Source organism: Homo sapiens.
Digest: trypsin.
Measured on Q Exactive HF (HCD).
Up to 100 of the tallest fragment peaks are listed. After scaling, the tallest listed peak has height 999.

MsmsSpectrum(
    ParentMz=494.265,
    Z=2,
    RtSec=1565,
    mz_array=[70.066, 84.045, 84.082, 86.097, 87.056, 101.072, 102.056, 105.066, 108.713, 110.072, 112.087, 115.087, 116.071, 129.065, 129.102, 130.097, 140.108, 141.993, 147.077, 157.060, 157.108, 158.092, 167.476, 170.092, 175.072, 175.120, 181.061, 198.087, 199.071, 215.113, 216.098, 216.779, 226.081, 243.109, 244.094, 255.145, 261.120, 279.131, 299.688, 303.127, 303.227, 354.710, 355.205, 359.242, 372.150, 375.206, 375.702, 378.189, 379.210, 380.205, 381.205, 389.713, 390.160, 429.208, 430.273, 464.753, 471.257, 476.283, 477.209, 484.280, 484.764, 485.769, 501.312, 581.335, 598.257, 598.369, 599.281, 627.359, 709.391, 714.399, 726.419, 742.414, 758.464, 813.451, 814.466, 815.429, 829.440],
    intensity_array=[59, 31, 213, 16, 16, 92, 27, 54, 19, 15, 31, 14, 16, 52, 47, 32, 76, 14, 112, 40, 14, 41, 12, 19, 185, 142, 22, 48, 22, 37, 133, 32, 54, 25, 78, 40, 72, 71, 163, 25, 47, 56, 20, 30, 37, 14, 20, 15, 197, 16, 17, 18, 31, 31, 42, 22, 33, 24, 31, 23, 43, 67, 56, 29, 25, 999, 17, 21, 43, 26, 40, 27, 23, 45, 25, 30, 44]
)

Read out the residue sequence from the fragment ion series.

The 2+ precursor at m/z 494.265 corresponds to a neutral mass of 986.515 Da.

In the y series, reading runs from the C-terminus and begins at water plus a proton (19.018):
y1 175.120: +156.102 = R
y 359.242: +184.122 = possibly A + L/I
y 430.273: +71.031 = A
y 501.312: +71.039 = A
y 598.369: +97.057 = P
y 726.419: +128.050 = Q
y 813.451: +87.032 = S
Last y ion to MH+: 174.07 = perhaps S + S

In the b series, reading runs from the N-terminus and begins at a proton (1.007):
b2 175.072: +174.065 = possibly A + C, or S + S
b4 390.160: +215.088 = possibly N + T, or Q + S

From these steps alone: (174.065 Da)SQPAA(184.122 Da)R.

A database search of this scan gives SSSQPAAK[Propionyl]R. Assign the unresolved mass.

174.065: SS, 174.064 by calculation
184.122: K[Propionyl], 184.121 by calculation
Calculated mass 986.515 Da; observed 986.515 Da.

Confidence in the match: good
Ion assignments:
- y5, 598.369
- b2, 175.072
- y5 2+, 299.688
- y1, 175.120
- int(SQ), 216.098
- a2, 147.077
- immonium Q, 101.072
- b3-H2O, 244.094
- immonium P, 70.066
- y4, 501.312
- int(SQ-H2O), 198.087
- y7, 813.451
- y6-NH3, 709.391
- y3, 430.273
- y1-NH3, 158.092
- y6, 726.419
- b2-H2O, 157.060
- b4-H2O, 372.150
- immonium R-NH3, 112.087
- immonium Q-NH3, 84.045
- b4, 390.160
- y2, 359.242
- y5-NH3, 581.335
- y4-NH3, 484.280
- y6-NH3 2+, 355.205
- y1-H2O, 157.108